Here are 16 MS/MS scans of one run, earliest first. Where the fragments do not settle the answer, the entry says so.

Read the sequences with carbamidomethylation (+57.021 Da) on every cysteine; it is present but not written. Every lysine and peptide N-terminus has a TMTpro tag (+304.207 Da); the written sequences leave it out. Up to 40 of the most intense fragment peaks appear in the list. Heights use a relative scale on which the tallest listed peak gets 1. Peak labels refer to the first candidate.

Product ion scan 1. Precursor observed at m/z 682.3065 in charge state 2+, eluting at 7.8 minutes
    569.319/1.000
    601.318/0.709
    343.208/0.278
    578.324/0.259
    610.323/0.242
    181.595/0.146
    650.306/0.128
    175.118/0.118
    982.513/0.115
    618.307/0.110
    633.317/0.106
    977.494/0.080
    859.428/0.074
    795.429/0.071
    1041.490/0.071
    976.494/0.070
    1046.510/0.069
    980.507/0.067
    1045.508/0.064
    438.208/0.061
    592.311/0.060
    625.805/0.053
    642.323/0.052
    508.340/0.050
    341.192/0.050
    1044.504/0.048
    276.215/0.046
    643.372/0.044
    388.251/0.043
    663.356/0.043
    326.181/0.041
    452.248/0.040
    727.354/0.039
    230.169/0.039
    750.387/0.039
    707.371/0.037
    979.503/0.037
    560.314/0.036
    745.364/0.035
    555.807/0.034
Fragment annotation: y1 +R 175.118, y3 +PA 343.208, b1 +M[Oxidation] 452.248, b4 +SPA 707.371, y3-NH3 326.181, y7-H3PO4 727.354, b4-CH4SO 643.372, precursor-H3PO4^2 633.317, precursor-CH4SO^2 650.306
Putative IDs:
* M[Oxidation]SPAM[Oxidation]S[Phospho]PAR, uncertain
* M[Oxidation]S[Phospho]PAM[Oxidation]SPAR, outside chance
The site of the modification is ambiguous.
Measured neutral mass: 1362.598 Da

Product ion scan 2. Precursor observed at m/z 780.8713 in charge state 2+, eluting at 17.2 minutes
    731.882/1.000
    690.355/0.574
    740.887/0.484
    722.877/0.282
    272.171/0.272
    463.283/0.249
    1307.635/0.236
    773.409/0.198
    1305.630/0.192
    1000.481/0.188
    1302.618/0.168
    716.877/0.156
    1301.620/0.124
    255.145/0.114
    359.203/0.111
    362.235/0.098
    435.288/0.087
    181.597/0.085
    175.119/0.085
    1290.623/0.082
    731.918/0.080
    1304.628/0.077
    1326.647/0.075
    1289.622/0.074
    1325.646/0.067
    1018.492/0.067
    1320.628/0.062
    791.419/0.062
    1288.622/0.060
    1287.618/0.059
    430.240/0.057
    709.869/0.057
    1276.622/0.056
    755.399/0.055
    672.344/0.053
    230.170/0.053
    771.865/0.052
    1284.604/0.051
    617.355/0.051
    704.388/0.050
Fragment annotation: y1 +R 175.119, y2 +P 272.171, y3 +S 359.203, y4 +A 430.240, y6 +PY 690.355, b1 +G 362.235, b2 +T 463.283, b4 +PG 617.355, b5 +S 704.388, y2-NH3 255.145, y6-H2O 672.344, y10-H3PO4 1000.481, b6-H3PO4 773.409, a2 435.288, precursor-H3PO4^2 731.882, precursor-H2O^2 771.865
Putative IDs:
* GTPGSS[Phospho]PYASPR, secure
Calculated mass: 1559.7306 Da
Cleavages seen: 9 of 11
Measured neutral mass: 1559.728 Da

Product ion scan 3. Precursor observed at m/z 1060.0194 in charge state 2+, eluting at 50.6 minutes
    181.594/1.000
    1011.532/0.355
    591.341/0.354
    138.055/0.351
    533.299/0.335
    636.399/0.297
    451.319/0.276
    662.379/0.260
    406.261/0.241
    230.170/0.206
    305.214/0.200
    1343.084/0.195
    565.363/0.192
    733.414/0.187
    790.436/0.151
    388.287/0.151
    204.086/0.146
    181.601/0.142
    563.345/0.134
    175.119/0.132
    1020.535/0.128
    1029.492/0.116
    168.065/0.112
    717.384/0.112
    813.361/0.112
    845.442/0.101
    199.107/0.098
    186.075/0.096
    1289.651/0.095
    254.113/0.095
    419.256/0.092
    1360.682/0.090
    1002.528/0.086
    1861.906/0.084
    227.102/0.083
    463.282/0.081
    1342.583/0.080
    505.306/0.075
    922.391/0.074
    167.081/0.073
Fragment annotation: y1 +K 451.319, y2 +N 565.363, y3 +A 636.399, b1 +T 406.261, b2 +G 463.282, b3 +Q 591.341, b4 +A 662.379, b5 +A 733.414, b6 +G 790.436, a3 563.345, cleaved tag 305.214
Putative IDs:
* TGQAAGFS[Phospho]YTDANK, uncertain
* TGQAAGFSY[Phospho]TDANK, outside chance
* TGQAAGFSYT[Phospho]DANK, outside chance
The site of the modification is ambiguous.
Measured neutral mass: 2118.024 Da

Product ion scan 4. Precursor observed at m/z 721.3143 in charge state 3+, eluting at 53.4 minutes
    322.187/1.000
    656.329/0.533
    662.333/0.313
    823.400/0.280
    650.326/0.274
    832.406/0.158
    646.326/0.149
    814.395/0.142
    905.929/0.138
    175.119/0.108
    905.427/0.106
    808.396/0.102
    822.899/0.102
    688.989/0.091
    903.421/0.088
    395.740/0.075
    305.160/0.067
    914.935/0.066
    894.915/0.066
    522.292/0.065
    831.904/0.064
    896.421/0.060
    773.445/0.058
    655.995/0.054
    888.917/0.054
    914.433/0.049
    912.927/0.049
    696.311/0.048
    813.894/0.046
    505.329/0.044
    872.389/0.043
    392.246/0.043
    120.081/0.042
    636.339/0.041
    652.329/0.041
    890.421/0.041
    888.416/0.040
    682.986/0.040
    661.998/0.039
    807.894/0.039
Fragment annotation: y1 +R 175.119, y2 +F 322.187, y6 696.311, b1 +S 392.246, b2 +L 505.329, b4^2 +ER 395.740, y2-NH3 305.160, b4-NH3 773.445, b7-H3PO4^2 522.292, Imm-F 120.081
Putative IDs:
* SLERPSS[Phospho]SAS[Phospho]MAGDFR, uncertain
* SLERPS[Phospho]SSAS[Phospho]MAGDFR, outside chance
* SLERPSS[Phospho]S[Phospho]ASMAGDFR, outside chance
* SLERPS[Phospho]SS[Phospho]ASMAGDFR, outside chance
The site of the modification is ambiguous.
Measured neutral mass: 2160.921 Da

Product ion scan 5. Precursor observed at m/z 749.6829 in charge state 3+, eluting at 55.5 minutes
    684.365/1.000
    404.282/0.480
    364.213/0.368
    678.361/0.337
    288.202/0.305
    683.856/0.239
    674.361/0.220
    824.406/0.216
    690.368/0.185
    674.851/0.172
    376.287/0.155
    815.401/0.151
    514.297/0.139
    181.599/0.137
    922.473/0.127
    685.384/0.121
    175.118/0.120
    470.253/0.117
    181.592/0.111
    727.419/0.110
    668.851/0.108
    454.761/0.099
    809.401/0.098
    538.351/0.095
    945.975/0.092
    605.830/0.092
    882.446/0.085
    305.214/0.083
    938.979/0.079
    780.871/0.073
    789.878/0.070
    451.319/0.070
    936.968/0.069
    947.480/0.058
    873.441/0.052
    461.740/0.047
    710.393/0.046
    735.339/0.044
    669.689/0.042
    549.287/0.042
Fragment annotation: y1 +R 175.118, y2 +L 288.202, y4 +PE 514.297, y6 +GR 727.419, y6^2 364.213, y8^2 +PD 470.253, y10^2 +GT 549.287, y11^2 +L 605.830, b1 +V 404.282, y6-NH3 710.393, y8-NH3 922.473, y8-NH3^2 461.740, y13-H3PO4^2 683.856, b4-H3PO4 685.384, a1 376.287, cleaved tag 305.214
Putative IDs:
* VPS[Phospho]DSS[Phospho]LGTPDGRPELR, favoured
* VPS[Phospho]DS[Phospho]SLGTPDGRPELR, outside chance
The site of the modification is ambiguous.
Measured neutral mass: 2246.027 Da

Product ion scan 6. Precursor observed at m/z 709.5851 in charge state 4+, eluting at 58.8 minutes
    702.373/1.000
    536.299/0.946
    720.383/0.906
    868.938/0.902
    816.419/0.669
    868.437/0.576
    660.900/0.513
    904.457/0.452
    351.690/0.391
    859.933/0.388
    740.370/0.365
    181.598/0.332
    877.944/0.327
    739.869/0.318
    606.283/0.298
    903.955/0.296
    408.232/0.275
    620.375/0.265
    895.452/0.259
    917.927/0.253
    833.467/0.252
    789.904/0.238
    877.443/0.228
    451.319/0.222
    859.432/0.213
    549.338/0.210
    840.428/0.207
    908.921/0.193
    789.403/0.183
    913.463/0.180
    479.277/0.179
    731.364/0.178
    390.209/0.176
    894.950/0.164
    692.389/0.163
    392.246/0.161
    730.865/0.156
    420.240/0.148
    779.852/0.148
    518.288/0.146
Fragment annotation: y4 390.209, y6 +SE 606.283, y8 +PL 816.419, b1 +S 392.246, b2 +S 479.277, b3 +G 536.299, b5 +PS 720.383, b6 +L 833.467, b3-H2O 518.288, b5-H2O 702.373, a5 692.389
Putative IDs:
* SSGPSLAGTVES[Phospho]RPQT[Phospho]PLSEASGR, uncertain
* SSGPSLAGT[Phospho]VESRPQT[Phospho]PLSEASGR, outside chance
* SSGPS[Phospho]LAGTVESRPQT[Phospho]PLSEASGR, outside chance
* SSGPSLAGT[Phospho]VES[Phospho]RPQTPLSEASGR, outside chance
The site of the modification is ambiguous.
Measured neutral mass: 2834.311 Da

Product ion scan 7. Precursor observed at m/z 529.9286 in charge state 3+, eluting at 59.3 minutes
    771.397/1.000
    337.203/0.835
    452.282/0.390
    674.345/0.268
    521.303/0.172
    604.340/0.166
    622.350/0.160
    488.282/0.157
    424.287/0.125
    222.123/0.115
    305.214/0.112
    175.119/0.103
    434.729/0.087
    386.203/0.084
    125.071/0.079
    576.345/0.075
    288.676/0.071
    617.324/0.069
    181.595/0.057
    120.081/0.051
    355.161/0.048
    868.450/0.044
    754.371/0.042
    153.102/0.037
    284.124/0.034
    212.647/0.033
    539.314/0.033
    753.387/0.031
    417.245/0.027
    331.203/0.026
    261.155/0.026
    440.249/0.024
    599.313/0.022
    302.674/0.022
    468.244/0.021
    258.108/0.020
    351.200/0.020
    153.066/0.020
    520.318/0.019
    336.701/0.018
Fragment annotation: y1 +R 175.119, y3 +LE 417.245, y4 +A 488.282, y5 +E 617.324, y6 +G 674.345, y7 +P 771.397, y7^2 386.203, y8 +P 868.450, y8^2 434.729, b1 +F 452.282, b2 +S 539.314, y5-H2O 599.313, y7-H2O 753.387, y7-NH3 754.371, b2-H2O 521.303, b3-H3PO4 622.350, a1 424.287, int(GEA) 258.108, int(PGE) 284.124, int(PGEA) 355.161, int(PGEAL) 468.244, Imm-F 120.081, cleaved tag 305.214
Putative IDs:
* FST[Phospho]PPGEALER, probable
* FS[Phospho]TPPGEALER, outside chance
The site of the modification is ambiguous.
Calculated mass: 1586.7666 Da
Cleavages seen: 9 of 10
Measured neutral mass: 1586.764 Da

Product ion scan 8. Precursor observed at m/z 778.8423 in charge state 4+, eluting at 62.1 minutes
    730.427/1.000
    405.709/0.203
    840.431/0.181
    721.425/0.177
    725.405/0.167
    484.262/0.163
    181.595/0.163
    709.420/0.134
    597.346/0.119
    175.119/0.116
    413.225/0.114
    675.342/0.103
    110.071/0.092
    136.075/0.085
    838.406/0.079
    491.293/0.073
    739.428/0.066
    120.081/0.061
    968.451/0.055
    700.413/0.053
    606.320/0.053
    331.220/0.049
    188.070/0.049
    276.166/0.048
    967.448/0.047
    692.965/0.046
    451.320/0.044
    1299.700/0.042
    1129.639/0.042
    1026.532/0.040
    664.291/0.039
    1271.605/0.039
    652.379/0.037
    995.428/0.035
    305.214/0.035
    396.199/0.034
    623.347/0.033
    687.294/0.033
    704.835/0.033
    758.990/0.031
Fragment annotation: y1 +R 175.119, y2 +T 276.166, y3 +H 413.225, y4 +A 484.262, y5 +L 597.346, y7 +GA 725.405, y8 +D 840.431, y10 +SV 1026.532, y17^2 967.448, b1 +W 491.293, b2 +D 606.320, y3-NH3 396.199, b3-H3PO4 675.342, b4-H3PO4 838.406, Imm-H 110.071, Imm-F 120.081, Imm-Y 136.075, cleaved tag 305.214
Putative IDs:
* WDS[Phospho]YENFNQHHEDSVDGALAHTR, secure
Calculated mass: 3111.3433 Da
Cleavages seen: 11 of 22
Measured neutral mass: 3111.340 Da

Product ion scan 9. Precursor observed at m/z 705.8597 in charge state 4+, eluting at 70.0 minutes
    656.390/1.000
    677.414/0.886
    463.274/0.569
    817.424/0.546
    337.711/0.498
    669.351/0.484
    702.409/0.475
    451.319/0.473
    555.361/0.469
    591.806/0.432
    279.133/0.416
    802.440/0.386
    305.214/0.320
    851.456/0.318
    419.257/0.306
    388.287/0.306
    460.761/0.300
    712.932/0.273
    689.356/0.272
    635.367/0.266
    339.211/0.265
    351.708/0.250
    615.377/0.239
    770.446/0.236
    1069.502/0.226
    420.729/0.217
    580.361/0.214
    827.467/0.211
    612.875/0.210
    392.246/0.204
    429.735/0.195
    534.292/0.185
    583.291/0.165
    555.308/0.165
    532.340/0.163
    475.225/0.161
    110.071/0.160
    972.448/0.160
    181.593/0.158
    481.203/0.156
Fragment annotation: y1 +K 451.319, y2 +E 580.361, y3 +P 677.414, y3^2 339.211, y4^2 +K 555.361, y5^2 +D 612.875, y6^2 +S 656.390, y7^2 +I 712.932, y8^2 +D 770.446, y9^2 +N 827.467, b1 +N 419.257, b2 +L 532.340, b3-H3PO4 615.377, b4-H3PO4 702.409, int(SDK) 635.367, cleaved tag 305.214
Putative IDs:
* NLT[Phospho]SSS[Phospho]LNDISDKPEK, uncertain
* NLT[Phospho]SS[Phospho]SLNDISDKPEK, outside chance
* NLTS[Phospho]SS[Phospho]LNDISDKPEK, outside chance
* NLTS[Phospho]S[Phospho]SLNDISDKPEK, outside chance
The site of the modification is ambiguous.
Measured neutral mass: 2819.410 Da

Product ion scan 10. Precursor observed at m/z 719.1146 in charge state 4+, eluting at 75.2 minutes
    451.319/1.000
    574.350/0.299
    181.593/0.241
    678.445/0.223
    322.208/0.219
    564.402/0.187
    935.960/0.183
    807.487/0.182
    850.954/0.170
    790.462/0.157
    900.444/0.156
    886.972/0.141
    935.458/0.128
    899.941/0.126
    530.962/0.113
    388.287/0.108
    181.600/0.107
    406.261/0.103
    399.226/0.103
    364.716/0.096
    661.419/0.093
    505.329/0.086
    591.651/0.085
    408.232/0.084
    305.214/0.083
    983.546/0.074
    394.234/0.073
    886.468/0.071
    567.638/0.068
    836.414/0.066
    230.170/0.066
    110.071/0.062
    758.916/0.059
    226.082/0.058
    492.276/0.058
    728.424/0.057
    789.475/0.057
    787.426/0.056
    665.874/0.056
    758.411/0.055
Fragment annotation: y1 +K 451.319, y2 +L 564.402, y3 +N 678.445, y4 +E 807.487, b1 +T 406.261, b2 +V 505.329, y3-NH3 661.419, y4-H2O 789.475, y4-NH3 790.462, b3-H3PO4 574.350, b5-H3PO4 728.424, b15-H3PO4^2 899.941, b16-H3PO4^2 935.458, Imm-H 110.071, cleaved tag 305.214, b15-H3PO4^2 13C 900.444, b16-H3PO4^2 13C 935.960
Putative IDs:
* TVS[Phospho]PGSVS[Phospho]PIHGQGQAVENLK, probable
Calculated mass: 2872.4382 Da
Cleavages seen: 6 of 20
Measured neutral mass: 2872.429 Da

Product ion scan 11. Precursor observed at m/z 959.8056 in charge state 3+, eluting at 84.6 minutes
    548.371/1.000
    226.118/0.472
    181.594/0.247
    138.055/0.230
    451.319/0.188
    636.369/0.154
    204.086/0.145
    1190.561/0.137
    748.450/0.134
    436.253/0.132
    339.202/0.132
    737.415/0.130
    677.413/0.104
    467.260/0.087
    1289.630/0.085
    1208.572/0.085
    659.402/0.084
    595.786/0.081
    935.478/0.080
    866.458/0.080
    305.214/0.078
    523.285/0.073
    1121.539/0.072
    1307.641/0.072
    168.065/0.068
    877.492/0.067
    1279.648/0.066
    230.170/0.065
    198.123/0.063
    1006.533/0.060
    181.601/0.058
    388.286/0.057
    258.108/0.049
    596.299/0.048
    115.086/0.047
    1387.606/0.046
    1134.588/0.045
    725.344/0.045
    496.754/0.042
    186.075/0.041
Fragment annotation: y1 +K 451.319, y2 +P 548.371, y3 +E 677.413, y4 +A 748.450, y5 +E 877.492, y6 +E 1006.533, y7 +Q 1134.588, b1 +M 436.253, b2 +S 523.285, b3 +L 636.369, b4 +T 737.415, b5 +E 866.458, y3-H2O 659.402, b6-H3PO4 935.478, b9-H3PO4 1208.572, b10-H3PO4 1307.641, b10-H2O 1387.606, int(PQ-CO) 198.123, int(PQ) 226.118, int(QE) 258.108, int(PQI) 339.202, int(PQIQ) 467.260, int(PQIQE) 596.299, int(PQIQEE) 725.344, cleaved tag 305.214
Putative IDs:
* MSLTES[Phospho]GESVPQIQEEAEPK, probable
Calculated mass: 2876.4012 Da
Cleavages seen: 12 of 19
Measured neutral mass: 2876.395 Da

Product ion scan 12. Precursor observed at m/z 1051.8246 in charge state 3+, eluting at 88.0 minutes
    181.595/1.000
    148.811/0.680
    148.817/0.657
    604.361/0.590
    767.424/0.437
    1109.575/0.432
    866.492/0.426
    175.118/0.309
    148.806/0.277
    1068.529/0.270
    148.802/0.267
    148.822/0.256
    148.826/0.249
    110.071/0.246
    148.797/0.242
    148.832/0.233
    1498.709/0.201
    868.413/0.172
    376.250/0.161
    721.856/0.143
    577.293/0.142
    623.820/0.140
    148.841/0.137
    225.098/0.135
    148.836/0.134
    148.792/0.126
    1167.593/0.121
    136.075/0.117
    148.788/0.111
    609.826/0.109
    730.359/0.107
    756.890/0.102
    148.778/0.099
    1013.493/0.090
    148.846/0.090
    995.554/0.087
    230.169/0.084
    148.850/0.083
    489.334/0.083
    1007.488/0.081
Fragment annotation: y1 +R 175.118, y5 577.293, y7 +YQ 868.413, y9 +SI 1068.529, y10 +V 1167.593, b1 +A 376.250, b2 +L 489.334, b3 +D 604.361, b4 +Y 767.424, b5 +V 866.492, b7 +QD 1109.575, b8^2 +H 623.820, b11-H3PO4^2 730.359, Imm-H 110.071, Imm-Y 136.075
Putative IDs:
* ALDYVQDHS[Phospho]SGVSNEVSIYQSSIDR, uncertain
* ALDYVQDHSS[Phospho]GVSNEVSIYQSSIDR, uncertain
* ALDYVQDHSSGVS[Phospho]NEVSIYQSSIDR, outside chance
The site of the modification is ambiguous.
Measured neutral mass: 3152.452 Da

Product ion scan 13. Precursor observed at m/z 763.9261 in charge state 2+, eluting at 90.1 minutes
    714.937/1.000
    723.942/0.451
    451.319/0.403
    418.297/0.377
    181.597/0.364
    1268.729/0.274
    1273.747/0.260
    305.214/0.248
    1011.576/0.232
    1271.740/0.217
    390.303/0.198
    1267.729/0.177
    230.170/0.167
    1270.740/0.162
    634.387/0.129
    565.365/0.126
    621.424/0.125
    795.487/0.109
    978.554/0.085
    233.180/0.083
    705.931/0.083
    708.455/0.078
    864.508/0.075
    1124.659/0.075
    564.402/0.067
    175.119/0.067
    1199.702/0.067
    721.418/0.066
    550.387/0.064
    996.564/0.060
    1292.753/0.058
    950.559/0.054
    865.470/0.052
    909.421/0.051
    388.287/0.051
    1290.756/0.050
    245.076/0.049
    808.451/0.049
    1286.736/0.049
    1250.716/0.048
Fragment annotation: y1 +K 451.319, y2 +L 564.402, y3 +G 621.424, y4 +S 708.455, y5 +S 795.487, b1 +L 418.297, b2 +F 565.365, y6-H3PO4 864.508, y7-H3PO4 1011.576, b3-H3PO4 634.387, b4-H3PO4 721.418, b5-H3PO4 808.451, b6-H3PO4 865.470, b7-H3PO4 978.554, a1 390.303, precursor-H3PO4^2 714.937, cleaved tag 305.214
Putative IDs:
* LFS[Phospho]SSGLK, secure
Calculated mass: 1525.8402 Da
Cleavages seen: 7 of 7
Measured neutral mass: 1525.838 Da

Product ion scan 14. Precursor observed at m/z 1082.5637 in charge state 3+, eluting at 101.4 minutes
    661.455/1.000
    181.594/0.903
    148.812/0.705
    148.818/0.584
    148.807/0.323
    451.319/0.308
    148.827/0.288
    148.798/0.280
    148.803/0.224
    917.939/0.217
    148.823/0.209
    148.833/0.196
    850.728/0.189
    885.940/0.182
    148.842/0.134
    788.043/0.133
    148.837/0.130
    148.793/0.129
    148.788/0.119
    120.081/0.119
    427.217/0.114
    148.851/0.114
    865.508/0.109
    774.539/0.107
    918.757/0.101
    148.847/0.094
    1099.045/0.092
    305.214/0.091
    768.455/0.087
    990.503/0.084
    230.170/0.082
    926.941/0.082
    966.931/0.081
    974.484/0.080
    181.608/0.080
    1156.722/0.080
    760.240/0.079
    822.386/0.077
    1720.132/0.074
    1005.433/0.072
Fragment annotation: y1 +K 451.319, y3 +PL 661.455, y4 +I 774.539, b11^2 966.931, b11-H3PO4^2 917.939, b12-H3PO4^2 974.484, int(IPSE) 427.217, cleaved tag 305.214
Putative IDs:
* NSYS[Phospho]GM[Oxidation]KSEEDIPSELIPLK, outside chance
* NS[Phospho]YSGM[Oxidation]KSEEDIPSELIPLK, outside chance
* NSYSGM[Oxidation]KS[Phospho]EEDIPSELIPLK, outside chance
The site of the modification is ambiguous.
Measured neutral mass: 3244.669 Da

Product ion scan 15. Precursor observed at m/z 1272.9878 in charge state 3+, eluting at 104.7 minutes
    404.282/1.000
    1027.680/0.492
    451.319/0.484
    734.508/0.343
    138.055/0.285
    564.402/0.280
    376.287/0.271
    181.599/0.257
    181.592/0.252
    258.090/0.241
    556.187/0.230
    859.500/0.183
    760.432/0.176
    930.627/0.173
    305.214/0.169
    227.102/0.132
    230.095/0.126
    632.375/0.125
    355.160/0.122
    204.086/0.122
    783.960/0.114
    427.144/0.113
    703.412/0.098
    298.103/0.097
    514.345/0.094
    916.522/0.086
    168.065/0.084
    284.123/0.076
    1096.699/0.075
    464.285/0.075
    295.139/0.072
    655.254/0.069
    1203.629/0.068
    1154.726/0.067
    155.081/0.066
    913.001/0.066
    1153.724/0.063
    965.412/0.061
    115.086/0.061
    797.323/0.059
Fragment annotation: y1 +K 451.319, y2 +I 564.402, y4 +GL 734.508, y6 +PV 930.627, y7 +P 1027.680, y7^2 514.345, b1 +V 404.282, b3 +PM 632.375, b4 +A 703.412, b5 +G 760.432, b6 +V 859.500, b7 +G 916.522, b10 +GTE 1203.629, y8-H3PO4 1096.699, y9-H3PO4 1153.724, y13-H3PO4^2 783.960, a1 376.287, int(GP) 155.081, int(PE) 227.102, int(PC-CO) 230.095, int(PC) 258.090, int(EGP) 284.123, int(PEQ) 355.160, int(PPVGL) 464.285, cleaved tag 305.214, y9-H3PO4 13C 1154.726
Putative IDs:
* VPMAGVGGTEGPEQLPAPCPSQTGS[Phospho]PPVGLIK, probable
Calculated mass: 3815.9488 Da
Cleavages seen: 12 of 31
Measured neutral mass: 3815.942 Da

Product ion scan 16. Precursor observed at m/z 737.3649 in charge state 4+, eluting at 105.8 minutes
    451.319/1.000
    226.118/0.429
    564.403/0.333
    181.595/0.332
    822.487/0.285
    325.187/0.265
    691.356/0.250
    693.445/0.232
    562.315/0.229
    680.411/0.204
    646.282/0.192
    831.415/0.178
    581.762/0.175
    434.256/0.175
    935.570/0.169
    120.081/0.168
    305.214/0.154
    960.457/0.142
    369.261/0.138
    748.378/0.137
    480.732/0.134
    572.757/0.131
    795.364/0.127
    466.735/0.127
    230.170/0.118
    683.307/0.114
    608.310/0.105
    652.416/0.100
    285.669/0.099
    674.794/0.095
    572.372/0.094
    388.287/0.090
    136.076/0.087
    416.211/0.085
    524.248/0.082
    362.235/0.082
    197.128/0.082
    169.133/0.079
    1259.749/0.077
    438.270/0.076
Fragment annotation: y1 +K 451.319, y2 +L 564.403, y3 +E 693.445, y4 +E 822.487, y5 +L 935.570, y8 +PQV 1259.749, b1 +E 434.256, b2 +Q 562.315, b3 +E 691.356, b4 +G 748.378, b5-H3PO4 831.415, b6-H3PO4 960.457, int(PQ) 226.118, int(PQV) 325.187, int(LPQV) 438.270, cleaved tag 305.214
Putative IDs:
* EQEGT[Phospho]ESDEGQLPQVLEELK, probable
Calculated mass: 2945.4404 Da
Cleavages seen: 10 of 19
Measured neutral mass: 2945.430 Da

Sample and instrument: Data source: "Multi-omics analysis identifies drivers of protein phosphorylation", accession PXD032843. The sample under study is from Mus musculus. Sample conditions: strain: Collaborative Cross strains (mixed in multiplex); material: heart; treatment: fasted 6 hours; extract: Fe-NTA phosphopeptide enrichment; multiplexed samples: male and female mice of 58 Collaborative Cross strains plus pooled reference. The digestion used trypsin. The fragments were produced by HCD.